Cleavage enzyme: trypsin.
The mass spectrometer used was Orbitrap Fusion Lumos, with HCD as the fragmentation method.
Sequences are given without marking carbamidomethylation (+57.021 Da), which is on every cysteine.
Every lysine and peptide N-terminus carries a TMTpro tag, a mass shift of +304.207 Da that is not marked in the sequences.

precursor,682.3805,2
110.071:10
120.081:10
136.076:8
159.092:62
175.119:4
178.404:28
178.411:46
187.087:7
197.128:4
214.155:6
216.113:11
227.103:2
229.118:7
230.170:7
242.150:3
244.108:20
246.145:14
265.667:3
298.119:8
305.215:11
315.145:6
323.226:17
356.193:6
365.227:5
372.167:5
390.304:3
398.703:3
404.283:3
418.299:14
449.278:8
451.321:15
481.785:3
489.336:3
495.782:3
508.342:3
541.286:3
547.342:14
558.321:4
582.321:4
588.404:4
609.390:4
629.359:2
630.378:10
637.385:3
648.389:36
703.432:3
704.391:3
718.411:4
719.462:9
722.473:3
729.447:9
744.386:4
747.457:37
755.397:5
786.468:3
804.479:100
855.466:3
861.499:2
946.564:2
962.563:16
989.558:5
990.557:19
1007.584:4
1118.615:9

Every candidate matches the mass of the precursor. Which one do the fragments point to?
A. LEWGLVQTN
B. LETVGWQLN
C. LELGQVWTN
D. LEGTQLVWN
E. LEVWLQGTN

B - LETVGWQLN. Ion types: b and y; matched: 2 for A, 8 for B, 2 for C, 3 for D and 2 for E.

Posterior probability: 99%
Interpreted peaks: imm. W = 159.09, int(QL-CO) = 214.16, int(GW-CO) = 216.11, y2-NH3 = 229.12, int(QL) = 242.15, int(GW) = 244.11, y2 = 246.15, cleaved tag = 305.22, int(WQ) = 315.15, y3-H2O = 356.19, int(GWQ) = 372.17, a1 = 390.30, b1 = 418.30, b2 = 547.34, b3-H2O = 630.38, b3 = 648.39, a4 = 719.46, b4-H2O = 729.45, b4 = 747.46, b5-H2O = 786.47, b5 = 804.48, a6 = 962.56, b6 = 990.56, b7 = 1118.62